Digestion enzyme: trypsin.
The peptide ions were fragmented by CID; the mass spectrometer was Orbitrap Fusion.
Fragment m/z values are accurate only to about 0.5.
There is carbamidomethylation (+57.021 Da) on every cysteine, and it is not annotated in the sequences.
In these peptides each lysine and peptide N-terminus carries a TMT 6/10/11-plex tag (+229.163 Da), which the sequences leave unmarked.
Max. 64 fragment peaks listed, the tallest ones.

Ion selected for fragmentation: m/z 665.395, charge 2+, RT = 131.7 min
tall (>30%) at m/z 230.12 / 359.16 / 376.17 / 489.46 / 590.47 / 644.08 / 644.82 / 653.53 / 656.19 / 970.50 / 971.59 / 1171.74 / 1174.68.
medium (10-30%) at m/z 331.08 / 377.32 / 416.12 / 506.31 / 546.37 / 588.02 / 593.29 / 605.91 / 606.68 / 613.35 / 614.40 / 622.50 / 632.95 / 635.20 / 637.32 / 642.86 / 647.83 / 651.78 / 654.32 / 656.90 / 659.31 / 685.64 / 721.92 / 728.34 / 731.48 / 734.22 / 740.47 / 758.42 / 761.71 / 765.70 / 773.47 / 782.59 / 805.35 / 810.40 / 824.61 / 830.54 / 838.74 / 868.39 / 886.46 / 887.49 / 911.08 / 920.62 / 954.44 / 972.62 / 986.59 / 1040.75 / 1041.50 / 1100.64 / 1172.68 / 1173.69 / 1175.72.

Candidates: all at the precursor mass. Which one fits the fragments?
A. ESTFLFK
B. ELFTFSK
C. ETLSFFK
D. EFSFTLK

D fits best.

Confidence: almost certain, 98%
Annotated peaks:
- 376.17: y1
- 489.46: y2
- 590.47: y3
- 824.61: y5
- 971.59: y6
- 359.16: b1
- 506.31: b2
- 593.29: b3
- 740.47: b4
- 954.44: b6
- 656.19: parent-H2O 2+
- 972.62: y6 iso1